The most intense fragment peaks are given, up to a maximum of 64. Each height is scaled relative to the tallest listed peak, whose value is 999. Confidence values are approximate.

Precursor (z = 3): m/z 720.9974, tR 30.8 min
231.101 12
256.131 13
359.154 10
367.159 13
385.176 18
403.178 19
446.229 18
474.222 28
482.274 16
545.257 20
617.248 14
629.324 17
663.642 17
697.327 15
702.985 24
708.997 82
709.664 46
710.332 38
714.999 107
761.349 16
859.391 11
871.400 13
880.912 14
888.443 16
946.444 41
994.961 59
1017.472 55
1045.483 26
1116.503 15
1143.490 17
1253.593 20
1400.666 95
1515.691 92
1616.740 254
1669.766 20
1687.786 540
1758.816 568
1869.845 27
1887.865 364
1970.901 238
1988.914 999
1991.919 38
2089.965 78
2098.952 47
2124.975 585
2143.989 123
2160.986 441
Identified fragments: 629.324: y5; 888.443: y7; 1017.472: y8; 1253.593: y10; 1400.666: y11; 1515.691: y12; 1616.740: y13; 1687.786: y14; 1758.816: y15; 1887.865: y16; 1988.914: y17; 994.961: y17++; 663.642: y17+++; 2089.965: y18; 1045.483: y18++; 697.327: y18+++; 403.178: b4; 474.222: b5; 545.257: b6; 871.400: y7-NH3; 1669.766: y14-H2O; 1869.845: y16-H2O; 1970.901: y17-H2O; 256.131: b3-H2O; 385.176: b4-H2O; 714.999: precursor-H2O+++; 2160.986: precursor; 359.154: AATD internal
Candidate: ATTEAATDFHVEC(cam)VFTYAK (prob. 99%)
Elemental formula: C96H141N23O32S; Monoisotopic mass: 2159.9834 Da; Intensity explained: 78%; Cleavages seen: 12 of 18

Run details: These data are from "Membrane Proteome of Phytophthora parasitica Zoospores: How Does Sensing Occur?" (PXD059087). organism=Phytophthora nicotianae. The sample: material: zoospore cell body membrane fraction; time: zoospore stage; medium: V8 liquid medium, then 2% water agar for 7 days, zoospores released in water; extract: membrane-enriched (Mem-PER), SDS-PAGE gel band in-gel tryptic digest. Cleavage enzyme: trypsin. What were the spectra measured on? timsTOF Pro.